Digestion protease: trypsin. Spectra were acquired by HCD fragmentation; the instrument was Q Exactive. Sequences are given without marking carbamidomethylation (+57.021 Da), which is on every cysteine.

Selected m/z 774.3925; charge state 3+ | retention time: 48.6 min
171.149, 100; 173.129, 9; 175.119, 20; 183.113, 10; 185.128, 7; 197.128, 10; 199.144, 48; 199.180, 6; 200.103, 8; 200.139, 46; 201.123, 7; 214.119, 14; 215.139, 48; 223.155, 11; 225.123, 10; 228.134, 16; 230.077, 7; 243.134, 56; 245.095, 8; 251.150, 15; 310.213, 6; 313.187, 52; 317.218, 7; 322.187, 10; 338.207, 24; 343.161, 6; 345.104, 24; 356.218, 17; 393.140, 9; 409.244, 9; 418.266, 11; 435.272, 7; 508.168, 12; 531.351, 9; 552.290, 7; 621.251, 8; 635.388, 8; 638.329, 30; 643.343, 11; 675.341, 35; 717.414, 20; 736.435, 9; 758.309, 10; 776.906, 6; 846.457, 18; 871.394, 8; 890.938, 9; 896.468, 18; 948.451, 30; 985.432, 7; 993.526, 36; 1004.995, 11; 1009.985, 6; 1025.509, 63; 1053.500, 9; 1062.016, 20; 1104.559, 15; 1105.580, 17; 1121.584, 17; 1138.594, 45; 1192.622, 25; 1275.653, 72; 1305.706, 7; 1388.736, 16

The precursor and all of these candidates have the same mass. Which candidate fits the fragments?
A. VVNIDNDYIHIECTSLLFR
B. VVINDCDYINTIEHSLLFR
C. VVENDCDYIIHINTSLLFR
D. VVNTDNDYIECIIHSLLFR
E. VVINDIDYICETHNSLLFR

A; VVNIDNDYIHIECTSLLFR.

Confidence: 99%
Identified fragments: 171.149 is a2 | 173.129 is int. SL-CO | 175.119 is y1 | 183.113 is int. SL-H2O | 199.144 is b2 | 200.139 is int. NI-CO | 201.123 is int. SL | 214.119 is int. VN | 223.155 is int. IH-CO | 228.134 is int. NI | 230.077 is int. DN | 251.150 is int. IH | 313.187 is b3 | 322.187 is y2 | 343.161 is int. NID | 345.104 is int. DND | 393.140 is int. NDY | 409.244 is b4-NH3 | 435.272 is y3 | 508.168 is int. DNDY | 635.388 is y5 | 638.329 is y10++ | 736.435 is y6 | 890.938 is y14++ | 896.468 is y7 | 948.451 is y15++ | 1004.995 is y16++ | 1025.509 is y8 | 1053.500 is y17-NH3++ | 1062.016 is y17++ | 1138.594 is y9 | 1275.653 is y10 | 1388.736 is y11
Looks chimeric with: ELLAQFEGELTAVK (2+), giving 243.134 is b2 | 317.218 is y3 | 356.218 is b3 | 418.266 is y4 | 531.351 is y5 | 717.414 is y7 | 846.457 is y8 | 993.526 is y9 | 1121.584 is y10 | 1192.622 is y11 | 1305.706 is y12